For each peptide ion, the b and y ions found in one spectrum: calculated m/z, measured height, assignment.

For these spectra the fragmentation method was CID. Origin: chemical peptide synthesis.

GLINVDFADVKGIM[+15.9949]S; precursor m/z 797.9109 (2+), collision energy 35
253.085 / 13.0 y2
284.197 / 3.0 b3
366.169 / 1.0 y3
398.240 / 4.0 b4
423.191 / 6.0 y4
497.308 / 21.0 b5
549.760 / 1.0 y10^2
551.286 / 47.0 y5
599.295 / 2.0 y11^2
612.335 / 10.0 b6
615.330 / 1.0 b12^2
650.354 / 21.0 y6
656.316 / 9.0 y12^2
671.872 / 4.0 b13^2
712.858 / 13.0 y13^2
745.390 / 53.0 b14^2
759.404 / 18.0 b7
765.381 / 52.0 y7
769.400 / 5.0 y14^2
830.441 / 19.0 b8
836.418 / 41.0 y8
945.468 / 14.0 b9
983.487 / 36.0 y9
1044.536 / 36.0 b10
1098.514 / 100.0 y10
1172.631 / 13.0 b11
1197.582 / 15.0 y11
1229.652 / 4.0 b12
1311.625 / 19.0 y12
1342.737 / 60.0 b13

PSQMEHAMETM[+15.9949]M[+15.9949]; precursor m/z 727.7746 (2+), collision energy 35
313.151 / 40.0 b3
414.136 / 51.0 y3
444.191 / 5.0 b4
506.183 / 1.0 y8^2
521.210 / 5.0 b9^2
543.179 / 14.0 y4
571.734 / 17.0 b10^2
573.234 / 21.0 b5
635.732 / 6.0 y10^2
645.252 / 73.0 b11^2
674.219 / 40.0 y5
679.248 / 7.0 y11^2
710.293 / 71.0 b6
745.257 / 17.0 y6
781.330 / 46.0 b7
882.315 / 33.0 y7
912.370 / 89.0 b8
1011.358 / 10.0 y8
1041.413 / 100.0 b9
1142.460 / 45.0 b10
1270.457 / 5.0 y10
1289.496 / 38.0 b11
1357.489 / 3.0 y11

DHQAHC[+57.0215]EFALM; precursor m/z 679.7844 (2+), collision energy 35
263.142 / 3.0 y2
513.198 / 8.0 b8^2
548.717 / 81.0 b9^2
589.248 / 2.0 b5
605.259 / 100.0 b10^2
878.321 / 3.0 b7
907.380 / 1.0 y7
1025.389 / 4.0 b8
1096.427 / 11.0 b9
1209.511 / 1.0 b10

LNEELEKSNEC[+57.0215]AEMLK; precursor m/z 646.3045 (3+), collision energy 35
228.134 / 8.0 b2
260.197 / 1.0 y2
357.177 / 4.0 b3
376.177 / 2.0 y6^2
391.237 / 2.0 y3
486.219 / 6.0 b4
497.720 / 2.0 y8^2
520.280 / 5.0 y4
529.262 / 3.0 b9^2
541.236 / 3.0 y9^2
591.317 / 6.0 y5
593.783 / 4.0 b10^2
599.304 / 4.0 b5
605.284 / 13.0 y10^2
669.805 / 29.0 y11^2
673.798 / 1.0 b11^2
709.317 / 2.0 b12^2
726.347 / 45.0 y12^2
728.346 / 3.0 b6
751.348 / 10.0 y6
773.838 / 3.0 b13^2
790.868 / 47.0 y13^2
839.358 / 2.0 b14^2
855.390 / 100.0 y14^2
856.441 / 11.0 b7
880.390 / 7.0 y7
895.900 / 5.0 b15^2
912.411 / 24.0 y15^2
1081.465 / 2.0 y9

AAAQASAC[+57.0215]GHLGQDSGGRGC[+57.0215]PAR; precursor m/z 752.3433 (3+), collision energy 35
342.177 / 4.0 b4
343.209 / 2.0 y3
413.214 / 6.0 b5
459.222 / 55.0 y9^2
500.246 / 1.0 b6
503.239 / 1.0 y4
516.736 / 1.0 y10^2
548.254 / 1.0 b12^2
560.261 / 3.0 y5
571.283 / 4.0 b7
580.765 / 3.0 y11^2
609.276 / 18.0 y12^2
612.283 / 2.0 b13^2
665.818 / 20.0 y13^2
669.796 / 2.0 b14^2
716.362 / 10.0 y6
731.314 / 9.0 b8
734.347 / 43.0 y14^2
762.858 / 14.0 y15^2
788.336 / 3.0 b9
842.873 / 48.0 y16^2
848.384 / 2.0 b18^2
878.392 / 48.0 y17^2
917.437 / 6.0 y9
921.908 / 87.0 y18^2
925.394 / 6.0 b10
957.426 / 100.0 y19^2
1021.456 / 16.0 y20^2
1032.464 / 4.0 y10
1038.479 / 5.0 b11
1040.955 / 4.0 b22^2
1056.974 / 10.0 y21^2
1095.500 / 1.0 b12
1338.586 / 9.0 b14

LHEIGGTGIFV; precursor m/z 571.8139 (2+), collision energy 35
251.150 / 2.0 b2
265.155 / 54.0 y2
380.193 / 2.0 b3
383.198 / 1.0 b8^2
435.260 / 2.0 y4
439.740 / 8.0 b9^2
493.277 / 9.0 b4
513.274 / 42.0 b10^2
536.308 / 2.0 y5
550.298 / 4.0 b5
593.329 / 1.0 y6
607.320 / 2.0 b6
650.351 / 7.0 y7
708.367 / 6.0 b7
763.435 / 1.0 y8
765.389 / 6.0 b8
878.473 / 100.0 b9
1025.542 / 7.0 b10

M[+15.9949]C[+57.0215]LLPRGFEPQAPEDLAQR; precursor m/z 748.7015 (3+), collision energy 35
244.153 / 2.0 y4^2
308.073 / 10.0 b2
374.215 / 2.0 y3
414.714 / 19.0 y7^2
421.157 / 19.0 b3
450.233 / 7.0 y8^2
487.299 / 9.0 y4
496.246 / 4.0 b8^2
534.241 / 22.0 b4
560.768 / 20.0 b9^2
562.788 / 76.0 y10^2
602.326 / 9.0 y5
609.294 / 5.0 b10^2
627.310 / 5.0 y11^2
631.294 / 3.0 b5
673.323 / 36.0 b11^2
700.844 / 15.0 y12^2
708.842 / 89.0 b12^2
731.368 / 29.0 y6
787.395 / 2.0 b6
807.405 / 5.0 y14^2
821.889 / 2.0 b14^2
828.421 / 87.0 y7
844.417 / 2.0 b7
855.932 / 100.0 y15^2
879.403 / 7.0 b15^2
899.458 / 26.0 y8
912.474 / 40.0 y16^2
935.945 / 5.0 b16^2
969.016 / 34.0 y17^2
971.464 / 4.0 b17^2
991.485 / 10.0 b8
1027.517 / 5.0 y9
1035.493 / 4.0 b18^2
1049.031 / 4.0 y18^2
1120.528 / 48.0 b9
1124.569 / 13.0 y10
1253.612 / 2.0 y11
1345.639 / 3.0 b11
1416.676 / 5.0 b12